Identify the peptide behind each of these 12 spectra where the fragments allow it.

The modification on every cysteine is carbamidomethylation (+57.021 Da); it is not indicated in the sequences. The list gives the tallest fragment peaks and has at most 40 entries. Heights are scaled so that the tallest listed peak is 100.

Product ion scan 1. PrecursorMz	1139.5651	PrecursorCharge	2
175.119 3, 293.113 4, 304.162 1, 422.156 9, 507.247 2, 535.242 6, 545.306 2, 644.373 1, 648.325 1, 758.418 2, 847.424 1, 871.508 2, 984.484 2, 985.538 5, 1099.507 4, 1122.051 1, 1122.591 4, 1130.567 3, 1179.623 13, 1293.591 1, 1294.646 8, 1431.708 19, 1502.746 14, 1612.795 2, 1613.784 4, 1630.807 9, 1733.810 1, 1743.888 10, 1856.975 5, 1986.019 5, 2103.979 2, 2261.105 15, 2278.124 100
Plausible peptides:
  YEEIIQAHDGHNLNVQLER, confident, 99%
PTMs: none
Backbone bonds with an ion: 16 of 18
Organism: Enterobacter cloacae
Order not fixed by the main ion series: Y1-E2, Q16-L17
Explained peaks: 175.119 y1 | 293.113 b2 | 304.162 y2 | 422.156 b3 | 507.247 a4 | 535.242 b4 | 545.306 y4 | 644.373 y5 | 648.325 b5 | 758.418 y6 | 847.424 b7 | 871.508 y7 | 984.484 b8 | 985.538 y8 | 1099.507 b9 | 1122.591 y9 | 1130.567 precursor-H2O++ | 1179.623 y10 | 1293.591 b11 | 1294.646 y11 | 1431.708 y12 | 1502.746 y13 | 1612.795 y14-H2O | 1613.784 y14-NH3 | 1630.807 y14 | 1733.810 b15 | 1743.888 y15 | 1856.975 y16 | 1986.019 y17 | 2278.124 precursor

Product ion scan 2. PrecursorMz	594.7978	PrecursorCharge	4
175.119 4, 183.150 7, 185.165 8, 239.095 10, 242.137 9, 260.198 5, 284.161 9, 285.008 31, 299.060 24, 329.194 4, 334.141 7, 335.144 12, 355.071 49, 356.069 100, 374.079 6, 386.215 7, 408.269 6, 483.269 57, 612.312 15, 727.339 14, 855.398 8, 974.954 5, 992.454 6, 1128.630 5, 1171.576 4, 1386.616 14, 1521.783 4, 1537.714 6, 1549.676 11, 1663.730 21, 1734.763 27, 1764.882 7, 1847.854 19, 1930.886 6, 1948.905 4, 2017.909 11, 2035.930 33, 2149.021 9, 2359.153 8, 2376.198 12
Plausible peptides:
  KVLSTLANYHEQHQDEPGPGR, confident, 99%
PTMs: none
Backbone bonds with an ion: 16 of 20
Organism: Enterobacter cloacae
Order not fixed by the main ion series: K1-V2, H10-Q12, P19-G20
Explained peaks: 175.119 y1 | 242.137 y5++ | 329.194 y3 | 386.215 y4 | 483.269 y5 | 612.312 y6 | 727.339 y7 | 855.398 y8 | 974.954 y17++ | 992.454 y9 | 1386.616 y12 | 1521.783 b13 | 1549.676 y13 | 1663.730 y14 | 1734.763 y15 | 1764.882 b15 | 1847.854 y16 | 1930.886 y17-H2O | 1948.905 y17 | 2017.909 y18-H2O | 2035.930 y18 | 2149.021 y19

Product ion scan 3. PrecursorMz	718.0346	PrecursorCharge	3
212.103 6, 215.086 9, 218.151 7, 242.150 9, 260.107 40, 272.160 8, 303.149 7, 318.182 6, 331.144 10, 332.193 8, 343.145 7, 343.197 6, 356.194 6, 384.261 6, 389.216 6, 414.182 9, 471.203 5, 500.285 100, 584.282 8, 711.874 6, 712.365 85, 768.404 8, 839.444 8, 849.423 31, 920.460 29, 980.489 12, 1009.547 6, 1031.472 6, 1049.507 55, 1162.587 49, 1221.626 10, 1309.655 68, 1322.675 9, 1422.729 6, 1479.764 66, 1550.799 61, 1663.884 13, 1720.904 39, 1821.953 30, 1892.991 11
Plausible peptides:
  AGMATGLAGLFIEAHPDPANAK, confident, 99%
PTMs: none
Backbone bonds with an ion: 16 of 21
Order not fixed by the main ion series: A1-M3, P16-D17, P18-A19, A21-K22
Explained peaks: 218.151 y2 | 242.150 internal GLA | 260.107 b3 | 272.160 internal TGL | 303.149 a4 | 318.182 internal GLF | 331.144 b4 | 332.193 y3 | 343.197 internal ATGL | 389.216 internal AGLF | 414.182 b5-H2O | 471.203 b6-H2O | 500.285 y5 | 584.282 b7-H2O | 711.874 y13++ | 712.365 y7 | 849.423 y8 | 920.460 y9 | 1049.507 y10 | 1162.587 y11 | 1309.655 y12 | 1422.729 y13 | 1479.764 y14 | 1550.799 y15 | 1663.884 y16 | 1720.904 y17 | 1821.953 y18 | 1892.991 y19

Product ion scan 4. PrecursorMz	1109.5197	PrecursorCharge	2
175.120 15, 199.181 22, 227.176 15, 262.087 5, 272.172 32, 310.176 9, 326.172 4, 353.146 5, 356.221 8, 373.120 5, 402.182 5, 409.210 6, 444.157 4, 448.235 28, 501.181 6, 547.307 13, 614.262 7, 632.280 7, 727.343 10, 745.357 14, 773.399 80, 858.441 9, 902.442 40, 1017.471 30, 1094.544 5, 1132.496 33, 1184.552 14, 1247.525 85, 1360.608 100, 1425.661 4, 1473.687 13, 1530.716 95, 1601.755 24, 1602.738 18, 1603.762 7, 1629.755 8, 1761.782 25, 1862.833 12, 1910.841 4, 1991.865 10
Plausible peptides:
  LIETCAGLLDDDEPEVCIR, confident, 99%
PTMs: only the fixed ones
Backbone bonds with an ion: 15 of 18
Order not fixed by the main ion series: P14-E15, C17-I18
Explained peaks: 175.120 y1 | 199.181 a2 | 227.176 b2 | 262.087 internal TC | 326.172 internal PEV | 356.221 b3 | 402.182 internal CAGL | 448.235 y3 | 547.307 y4 | 727.343 b7-H2O | 745.357 b7 | 773.399 y6 | 858.441 b8 | 902.442 y7 | 1017.471 y8 | 1132.496 y9 | 1247.525 y10 | 1360.608 y11 | 1473.687 y12 | 1530.716 y13 | 1601.755 y14 | 1761.782 y15 | 1862.833 y16 | 1991.865 y17

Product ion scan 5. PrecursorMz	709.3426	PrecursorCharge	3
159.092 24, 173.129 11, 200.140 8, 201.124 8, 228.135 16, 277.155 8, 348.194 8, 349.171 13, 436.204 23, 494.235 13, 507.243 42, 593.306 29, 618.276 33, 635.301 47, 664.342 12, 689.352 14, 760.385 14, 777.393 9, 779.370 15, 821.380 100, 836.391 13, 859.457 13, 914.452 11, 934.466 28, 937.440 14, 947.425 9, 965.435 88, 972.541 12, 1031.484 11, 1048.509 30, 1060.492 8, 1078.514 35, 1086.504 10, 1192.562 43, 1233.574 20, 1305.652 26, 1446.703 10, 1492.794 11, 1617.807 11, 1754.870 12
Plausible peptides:
  IDQHVADGELNLWQASSDK, confident, 99%
PTMs: none
Backbone bonds with an ion: 13 of 18
Order not fixed by the main ion series: I1-H4, S17-K19
Explained peaks: 159.092 imm. W | 200.140 internal LN-CO | 201.124 a2 | 228.135 internal LN | 349.171 y3 | 436.204 y4 | 494.235 b4 | 507.243 y5 | 593.306 b5 | 618.276 y6-NH3 | 635.301 y6 | 664.342 b6 | 779.370 b7 | 821.380 y7 | 836.391 b8 | 934.466 y8 | 937.440 a9 | 947.425 b9-H2O | 965.435 b9 | 1031.484 y9-NH3 | 1048.509 y9 | 1078.514 b10 | 1192.562 b11 | 1305.652 b12

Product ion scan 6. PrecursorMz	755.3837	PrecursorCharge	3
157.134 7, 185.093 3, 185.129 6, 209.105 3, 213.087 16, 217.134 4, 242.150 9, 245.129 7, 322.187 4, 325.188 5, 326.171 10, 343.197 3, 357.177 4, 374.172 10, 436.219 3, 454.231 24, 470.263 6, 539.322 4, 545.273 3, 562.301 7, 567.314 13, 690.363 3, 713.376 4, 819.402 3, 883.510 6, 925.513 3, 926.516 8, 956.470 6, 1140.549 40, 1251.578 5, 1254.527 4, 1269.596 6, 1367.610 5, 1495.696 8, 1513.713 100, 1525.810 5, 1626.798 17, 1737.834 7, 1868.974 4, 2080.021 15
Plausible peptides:
  IAPDLQIPFEPSHENMANLK, fairly confident, 90%
PTMs: none
Backbone bonds with an ion: 8 of 19
Order not fixed by the main ion series: I1-A2, P3-Q6, P8-F9, P11-S12, N15-K20
Explained peaks: 157.134 a2 | 185.093 internal PS | 185.129 b2 | 213.087 internal PD | 217.134 internal PF-CO | 242.150 internal LQ | 245.129 internal PF | 326.171 internal PDL | 357.177 internal DLQ | 374.172 internal PFE | 454.231 internal PDLQ | 470.263 internal DLQI | 567.314 internal PDLQI | 690.363 y6 | 819.402 y7 | 956.470 y8 | 1140.549 y10 | 1251.578 y11-H2O | 1269.596 y11 | 1495.696 y13-H2O | 1513.713 y13 | 1626.798 y14 | 1737.834 y15-NH3 | 2080.021 y18

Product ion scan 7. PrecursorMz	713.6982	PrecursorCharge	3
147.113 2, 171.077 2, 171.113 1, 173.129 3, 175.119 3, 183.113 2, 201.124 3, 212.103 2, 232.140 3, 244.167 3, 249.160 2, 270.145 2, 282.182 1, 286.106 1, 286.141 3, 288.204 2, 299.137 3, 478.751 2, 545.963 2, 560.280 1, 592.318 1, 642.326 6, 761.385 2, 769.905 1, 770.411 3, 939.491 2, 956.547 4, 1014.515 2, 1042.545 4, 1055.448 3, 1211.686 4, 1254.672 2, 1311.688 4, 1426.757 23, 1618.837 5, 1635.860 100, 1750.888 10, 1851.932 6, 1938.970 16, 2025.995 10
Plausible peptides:
  LSSTDPNLQNIPVRNEEGR, confident, 99%
PTMs: none
Backbone bonds with an ion: 11 of 18
Organism: Enterobacter cloacae
Order not fixed by the main ion series: N7-L8, N10-I11, P12-E17
Explained peaks: 173.129 a2 | 175.119 y1 | 183.113 b2-H2O | 201.124 b2 | 212.103 internal PN | 232.140 y2 | 270.145 b3-H2O | 478.751 y8++ | 592.318 y10++ | 761.385 y13-NH3++ | 769.905 y13++ | 770.411 y13++ isotope | 1311.688 y11 | 1618.837 y14-NH3 | 1635.860 y14 | 1750.888 y15 | 1851.932 y16 | 1938.970 y17 | 2025.995 y18

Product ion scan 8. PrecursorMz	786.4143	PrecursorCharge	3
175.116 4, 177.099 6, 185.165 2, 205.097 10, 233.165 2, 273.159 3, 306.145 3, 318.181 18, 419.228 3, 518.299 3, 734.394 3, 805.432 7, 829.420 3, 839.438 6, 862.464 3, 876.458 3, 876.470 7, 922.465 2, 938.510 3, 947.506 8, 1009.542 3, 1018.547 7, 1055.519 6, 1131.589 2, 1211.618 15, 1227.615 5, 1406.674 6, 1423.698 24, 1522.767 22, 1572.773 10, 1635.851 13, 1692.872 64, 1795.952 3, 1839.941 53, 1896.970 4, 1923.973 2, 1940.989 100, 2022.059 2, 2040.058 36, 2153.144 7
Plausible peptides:
  GFLVTFGIVPDRPETGYGYIR, confident, 99%
PTMs: none
Backbone bonds with an ion: 11 of 20
Organism: Enterobacter cloacae
Order not fixed by the main ion series: G1-F2, P10-D11, P13-E14, T15-R21
Explained peaks: 205.097 b2 | 306.145 internal TFG | 318.181 b3 | 419.228 internal TFGI | 518.299 b5 | 829.420 y7 | 1055.519 y9 | 1211.618 y10 | 1406.674 y12-NH3 | 1423.698 y12 | 1522.767 y13 | 1635.851 y14 | 1692.872 y15 | 1839.941 y16 | 1923.973 y17-NH3 | 1940.989 y17 | 2022.059 y18-H2O | 2040.058 y18 | 2153.144 y19

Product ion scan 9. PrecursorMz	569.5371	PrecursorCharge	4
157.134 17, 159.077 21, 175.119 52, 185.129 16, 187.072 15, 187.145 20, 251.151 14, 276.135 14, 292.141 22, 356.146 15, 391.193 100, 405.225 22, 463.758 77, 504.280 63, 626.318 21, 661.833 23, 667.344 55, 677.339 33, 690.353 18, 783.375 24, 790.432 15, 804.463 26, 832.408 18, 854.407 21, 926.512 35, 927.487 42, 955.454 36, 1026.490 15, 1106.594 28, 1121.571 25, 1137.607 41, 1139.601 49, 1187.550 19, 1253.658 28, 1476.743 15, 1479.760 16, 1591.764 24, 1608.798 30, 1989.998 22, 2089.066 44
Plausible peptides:
  GEVDDRESPLHIHLGQVMSR, fairly confident, 90%
PTMs: none
Backbone bonds with an ion: 6 of 19
Order not fixed by the main ion series: G1-E2, D4-I12, G15-S19
Explained peaks: 159.077 a2 | 175.119 y1 | 187.072 b2 | 677.339 y6 | 790.432 y7 | 927.487 y8 | 1989.998 y17 | 2089.066 y18

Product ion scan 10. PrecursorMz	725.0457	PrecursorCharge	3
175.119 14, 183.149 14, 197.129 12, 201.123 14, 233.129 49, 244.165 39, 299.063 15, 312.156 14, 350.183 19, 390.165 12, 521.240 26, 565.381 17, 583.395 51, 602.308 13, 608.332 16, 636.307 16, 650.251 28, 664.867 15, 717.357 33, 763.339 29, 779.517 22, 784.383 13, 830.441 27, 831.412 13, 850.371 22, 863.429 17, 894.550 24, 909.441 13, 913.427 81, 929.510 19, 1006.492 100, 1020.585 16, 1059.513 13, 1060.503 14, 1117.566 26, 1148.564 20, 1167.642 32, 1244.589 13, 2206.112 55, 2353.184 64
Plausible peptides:
  RLVITPVDGSEPYEEMIPK, fairly confident, 90%
PTMs: none
Backbone bonds with an ion: 6 of 18
Organism: Enterobacter cloacae
Order not fixed by the main ion series: R1-T5, P6-V7, G9-E11, Y13-I17, P18-K19
Explained peaks: 244.165 y2 | 312.156 internal PVD | 390.165 internal EPY | 565.381 b5-H2O | 583.395 b5 | 650.251 internal PYEEM | 763.339 internal PYEEMI | 779.517 b7 | 894.550 b8 | 909.441 y7 | 1006.492 y8 | 1020.585 b10-H2O | 1167.642 b11

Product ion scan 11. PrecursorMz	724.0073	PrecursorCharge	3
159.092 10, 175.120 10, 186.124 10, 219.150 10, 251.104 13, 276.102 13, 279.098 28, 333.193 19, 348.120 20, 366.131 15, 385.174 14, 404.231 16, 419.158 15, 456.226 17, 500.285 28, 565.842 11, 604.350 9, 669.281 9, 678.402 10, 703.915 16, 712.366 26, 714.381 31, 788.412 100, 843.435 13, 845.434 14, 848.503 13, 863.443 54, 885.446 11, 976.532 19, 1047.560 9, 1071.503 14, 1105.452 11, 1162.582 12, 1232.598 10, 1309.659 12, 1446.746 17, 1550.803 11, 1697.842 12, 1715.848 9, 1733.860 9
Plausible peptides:
  LYHDAM(ox)VAEVCSSQQIFR, tentative, 60%
  other, tentative, 40%
Explained peaks: 175.120 y1 | 712.366 y12++

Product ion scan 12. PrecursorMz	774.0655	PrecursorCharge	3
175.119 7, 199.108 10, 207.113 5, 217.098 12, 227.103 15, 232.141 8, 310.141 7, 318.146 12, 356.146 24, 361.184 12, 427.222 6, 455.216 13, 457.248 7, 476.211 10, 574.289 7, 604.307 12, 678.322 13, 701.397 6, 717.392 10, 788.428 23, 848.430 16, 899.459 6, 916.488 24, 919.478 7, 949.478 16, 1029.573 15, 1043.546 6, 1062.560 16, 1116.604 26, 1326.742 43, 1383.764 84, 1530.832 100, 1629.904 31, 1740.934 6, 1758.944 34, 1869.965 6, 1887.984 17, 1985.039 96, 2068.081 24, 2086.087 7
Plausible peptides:
  FSTPEEVFGPLSIQALKDEGR, confident, 99%
PTMs: none
Backbone bonds with an ion: 18 of 20
Order not fixed by the main ion series: F1-S2, P10-L11
Explained peaks: 175.119 y1 | 199.108 internal TP | 207.113 a2 | 217.098 b2-H2O | 227.103 internal PE | 232.141 y2 | 318.146 b3-H2O | 356.146 internal PEE | 361.184 y3 | 455.216 internal PEEV | 476.211 y4 | 604.307 y5 | 717.392 y6 | 788.428 y7 | 899.459 y8-NH3 | 916.488 y8 | 1029.573 y9 | 1043.546 y19++ | 1116.604 y10 | 1326.742 y12 | 1383.764 y13 | 1530.832 y14 | 1629.904 y15 | 1740.934 y16-H2O | 1758.944 y16 | 1869.965 y17-H2O | 1887.984 y17 | 1985.039 y18 | 2068.081 y19-H2O | 2086.087 y19

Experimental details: The material is from Enterobacter cloacae. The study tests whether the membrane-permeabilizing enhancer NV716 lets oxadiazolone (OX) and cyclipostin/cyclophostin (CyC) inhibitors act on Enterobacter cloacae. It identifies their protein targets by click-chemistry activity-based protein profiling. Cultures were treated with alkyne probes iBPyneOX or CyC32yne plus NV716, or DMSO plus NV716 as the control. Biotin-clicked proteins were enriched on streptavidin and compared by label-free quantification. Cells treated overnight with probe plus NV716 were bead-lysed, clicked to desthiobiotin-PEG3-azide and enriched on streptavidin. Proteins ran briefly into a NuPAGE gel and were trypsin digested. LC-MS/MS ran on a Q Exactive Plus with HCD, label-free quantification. The digestion used trypsin. These spectra were measured on Q Exactive Plus. Peaks come from MaxQuant's processed lists, in which most multiply charged fragments are given as 1+.